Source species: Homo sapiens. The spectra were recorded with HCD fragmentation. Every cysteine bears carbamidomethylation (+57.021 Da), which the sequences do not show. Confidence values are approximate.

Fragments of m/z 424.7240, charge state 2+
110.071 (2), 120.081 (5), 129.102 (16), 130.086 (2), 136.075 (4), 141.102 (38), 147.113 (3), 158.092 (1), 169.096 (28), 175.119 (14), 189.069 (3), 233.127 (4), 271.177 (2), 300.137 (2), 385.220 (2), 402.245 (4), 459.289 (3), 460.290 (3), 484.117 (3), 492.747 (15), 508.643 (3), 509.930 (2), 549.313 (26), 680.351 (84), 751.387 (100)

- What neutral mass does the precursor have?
  847.433 Da [(m/z − 1.00728) × 2].

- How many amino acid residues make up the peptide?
  Residues: 7.

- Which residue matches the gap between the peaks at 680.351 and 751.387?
  That is a gap of 71.036, so it matches alanine (A) (residue mass 71.037).

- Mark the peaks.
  {"175.119": "y1 +R", "402.245": "y3 +NI", "549.313": "y4 +F", "680.351": "y5 +M", "751.387": "y6 +A", "169.096": "b2 +PA", "300.137": "b3 +M", "158.092": "y1-NH3", "271.177": "y2-NH3", "385.220": "y3-NH3", "141.102": "a2", "120.081": "Imm-F"}

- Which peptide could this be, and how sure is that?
  1. PAMFNIR [0.99]

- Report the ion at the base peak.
  m/z 751.387 is assigned as y6, that is, the last 6 residues (AMFNIR), charge 1+.